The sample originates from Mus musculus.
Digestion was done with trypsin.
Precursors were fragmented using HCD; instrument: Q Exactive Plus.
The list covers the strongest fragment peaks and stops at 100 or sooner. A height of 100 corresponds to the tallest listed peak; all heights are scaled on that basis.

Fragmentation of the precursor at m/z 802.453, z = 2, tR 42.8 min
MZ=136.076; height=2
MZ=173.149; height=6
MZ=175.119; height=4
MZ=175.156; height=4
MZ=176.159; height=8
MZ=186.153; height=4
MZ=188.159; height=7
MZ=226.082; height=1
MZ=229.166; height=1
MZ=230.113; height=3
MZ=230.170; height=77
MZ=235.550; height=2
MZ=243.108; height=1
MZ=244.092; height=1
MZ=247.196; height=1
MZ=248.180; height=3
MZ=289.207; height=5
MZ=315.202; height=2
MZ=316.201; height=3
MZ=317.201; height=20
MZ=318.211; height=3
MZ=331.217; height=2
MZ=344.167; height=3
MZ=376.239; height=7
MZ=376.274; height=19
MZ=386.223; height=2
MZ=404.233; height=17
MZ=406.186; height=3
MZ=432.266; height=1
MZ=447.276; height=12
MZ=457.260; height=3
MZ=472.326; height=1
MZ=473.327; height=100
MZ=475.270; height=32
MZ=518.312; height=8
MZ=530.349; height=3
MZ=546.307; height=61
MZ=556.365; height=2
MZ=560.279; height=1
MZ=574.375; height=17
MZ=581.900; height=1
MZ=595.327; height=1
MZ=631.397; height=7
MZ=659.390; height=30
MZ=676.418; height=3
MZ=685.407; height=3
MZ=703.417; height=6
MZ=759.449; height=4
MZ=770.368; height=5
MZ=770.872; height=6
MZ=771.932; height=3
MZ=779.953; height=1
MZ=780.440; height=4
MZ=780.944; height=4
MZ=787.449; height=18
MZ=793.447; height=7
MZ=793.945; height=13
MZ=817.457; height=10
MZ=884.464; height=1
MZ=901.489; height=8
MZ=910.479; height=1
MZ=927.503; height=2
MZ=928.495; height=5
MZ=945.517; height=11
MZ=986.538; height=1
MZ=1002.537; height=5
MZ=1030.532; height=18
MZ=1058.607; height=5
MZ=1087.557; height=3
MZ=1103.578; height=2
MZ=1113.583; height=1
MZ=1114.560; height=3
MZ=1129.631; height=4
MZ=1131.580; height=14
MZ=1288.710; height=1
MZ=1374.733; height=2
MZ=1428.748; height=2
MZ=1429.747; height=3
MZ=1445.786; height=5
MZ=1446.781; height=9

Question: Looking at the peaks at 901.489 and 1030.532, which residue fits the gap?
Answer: The interval measures 129.043 and matches glutamate (E), residue mass 129.043.

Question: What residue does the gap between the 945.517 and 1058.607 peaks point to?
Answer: The peaks are 113.090 apart, matching leucine or isoleucine (L/I) with residue mass 113.084.

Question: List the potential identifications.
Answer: [+229.1629]-SSAAIQNETPK[+229.1629]
ID confidence: near certain

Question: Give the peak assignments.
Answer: 226.082 (internal NE-H2O); 230.113 (internal SAA); 230.170 (cleaved tag); 243.108 (internal QN); 244.092 (internal NE); 289.207 (a1+); 317.201 (b1+); 376.239 (a2+); 376.274 (y1+); 386.223 (b2-H2O+); 404.233 (b2+); 447.276 (a3+); 457.260 (b3-H2O+); 473.327 (y2+); 475.270 (b3+); 518.312 (a4+); 546.307 (b4+); 556.365 (y3-H2O+); 574.375 (y3+); 631.397 (a5+); 659.390 (b5+); 685.407 (y4-H2O+); 703.417 (y4+); 759.449 (a6+); 787.449 (b6+); 793.447 (precursor-H2O++); 793.945 (precursor-NH3++); 817.457 (y5+); 884.464 (b7-NH3+); 901.489 (b7+); 927.503 (y6-H2O+); 928.495 (y6-NH3+); 945.517 (y6+); 1002.537 (a8+); 1030.532 (b8+); 1058.607 (y7+); 1114.560 (b9-NH3+); 1129.631 (y8+); 1131.580 (b9+)

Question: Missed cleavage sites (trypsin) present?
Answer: The peptide contains none.

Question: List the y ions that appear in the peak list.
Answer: y1, y2, y3, y4, y5, y6, y7 and y8.

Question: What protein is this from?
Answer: Protein FAM76B (Fam76b, Q80XP8), residues 207 to 217.

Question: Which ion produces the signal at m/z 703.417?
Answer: m/z 703.417 is due to y4+, that is, the last 4 residues (ETPK), charge 1+.